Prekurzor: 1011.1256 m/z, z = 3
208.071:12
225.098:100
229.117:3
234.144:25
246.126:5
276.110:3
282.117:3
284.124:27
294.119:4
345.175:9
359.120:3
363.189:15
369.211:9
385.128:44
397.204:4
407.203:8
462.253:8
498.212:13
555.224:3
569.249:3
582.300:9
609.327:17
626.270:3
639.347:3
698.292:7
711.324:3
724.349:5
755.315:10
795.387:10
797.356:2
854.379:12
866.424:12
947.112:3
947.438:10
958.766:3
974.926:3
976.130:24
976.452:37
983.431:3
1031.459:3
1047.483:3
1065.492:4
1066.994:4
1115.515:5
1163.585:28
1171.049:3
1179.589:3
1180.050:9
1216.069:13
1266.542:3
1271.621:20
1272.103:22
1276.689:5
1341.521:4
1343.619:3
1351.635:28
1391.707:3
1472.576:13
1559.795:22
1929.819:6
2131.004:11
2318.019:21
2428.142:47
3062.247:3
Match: SHC(cam)IAE(cam)VENDEMPADLPSLAADFVESK
P(correct): 45%
Other possibilities: SHC(cam)IAEVE(cam)NDEMPADLPSLAADFVESK, 20%
Same sequence; the site is what is uncertain.
Explained peaks (first sequence):
208.071:12 "?"
225.098:100 "b2"
229.117:3 "internal VE"
234.144:25 "y2"
246.126:5 "?"
276.110:3 "?"
282.117:3 "?"
284.124:27 "internal PAD"
294.119:4 "?"
345.175:9 "y3-H2O"
359.120:3 "internal END"
363.189:15 "y3"
369.211:9 "internal PSLA"
385.128:44 "b3"
397.204:4 "?"
407.203:8 "?"
462.253:8 "y4"
498.212:13 "b4"
555.224:3 "?"
569.249:3 "b5"
582.300:9 "y11^2+"
609.327:17 "y5"
626.270:3 "?"
639.347:3 "?"
698.292:7 "?"
711.324:3 "?"
724.349:5 "y6"
755.315:10 "b6"
795.387:10 "y7"
797.356:2 "?"
854.379:12 "b7"
866.424:12 "y8"
947.112:3 "?"
947.438:10 "?"
958.766:3 "?"
974.926:3 "?"
976.130:24 "?"
976.452:37 "?"
983.431:3 "b8"
1031.459:3 "?"
1047.483:3 "?"
1065.492:4 "?"
1066.994:4 "?"
1115.515:5 "?"
1163.585:28 "y11"
1171.049:3 "?"
1179.589:3 "?"
1180.050:9 "?"
1216.069:13 "?"
1266.542:3 "?"
1271.621:20 "?"
1272.103:22 "?"
1276.689:5 "?"
1341.521:4 "?"
1343.619:3 "?"
1351.635:28 "?"
1391.707:3 "y13"
1472.576:13 "b12"
1559.795:22 "y15"
1929.819:6 "?"
2131.004:11 "?"
2318.019:21 "?"
2428.142:47 "?"
3062.247:3 "?"

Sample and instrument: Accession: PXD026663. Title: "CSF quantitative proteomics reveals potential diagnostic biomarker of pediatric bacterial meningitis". The biological material was derived from Homo sapiens. Sample conditions: material: cerebrospinal fluid. Digestion of the proteins employed trypsin. The experiment used Q Exactive as its mass spectrometer. Fragment peaks have been charge-reduced to 1+ wherever their charge could be determined.